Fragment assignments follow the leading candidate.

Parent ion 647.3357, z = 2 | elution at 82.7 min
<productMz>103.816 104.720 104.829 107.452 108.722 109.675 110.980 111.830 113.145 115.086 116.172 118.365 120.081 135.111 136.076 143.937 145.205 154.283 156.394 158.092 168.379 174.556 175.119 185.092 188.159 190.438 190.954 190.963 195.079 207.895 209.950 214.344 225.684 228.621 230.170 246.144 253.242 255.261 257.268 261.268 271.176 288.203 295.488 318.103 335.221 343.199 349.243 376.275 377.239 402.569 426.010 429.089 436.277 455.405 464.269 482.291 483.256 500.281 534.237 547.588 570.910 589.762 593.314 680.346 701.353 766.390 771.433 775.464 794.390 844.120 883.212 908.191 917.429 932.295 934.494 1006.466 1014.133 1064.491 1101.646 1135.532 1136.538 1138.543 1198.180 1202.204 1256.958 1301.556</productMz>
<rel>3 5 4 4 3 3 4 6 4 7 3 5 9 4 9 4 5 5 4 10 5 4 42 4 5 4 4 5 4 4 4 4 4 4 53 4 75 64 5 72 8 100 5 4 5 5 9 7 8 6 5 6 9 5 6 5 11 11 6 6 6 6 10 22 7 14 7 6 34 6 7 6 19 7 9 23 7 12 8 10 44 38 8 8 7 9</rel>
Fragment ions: 120.08 immonium F | 158.09 y1-NH3+ | 175.12 y1+ | 230.17 intact tag | 271.18 y2-NH3+ | 288.20 y2+ | 349.24 a1+ | 377.24 b1+ | 436.28 a2+ | 464.27 b2+ | 483.26 y4-NH3+ | 500.28 y4+ | 593.31 b3+ | 680.35 b4+ | 701.35 y6+ | 766.39 a5+ | 794.39 b5+ | 917.43 y8+ | 1006.47 b7+
Candidate: (tmt)-FSESNPDLR
Chance of being right: 99%
Modifications: a TMT 6/10/11-plex tag on the N-terminus
Chemical formula: C53[13C]4H89N14[15N]O19
Explained intensity: 39%
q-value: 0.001
Observed mass: 1292.657 Da
Order taken from the database: P6-D7

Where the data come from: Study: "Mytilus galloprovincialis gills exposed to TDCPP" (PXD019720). Biological source: Mytilus galloprovincialis. Proteins were proteolysed with trypsin. MS used: LTQ Orbitrap Elite.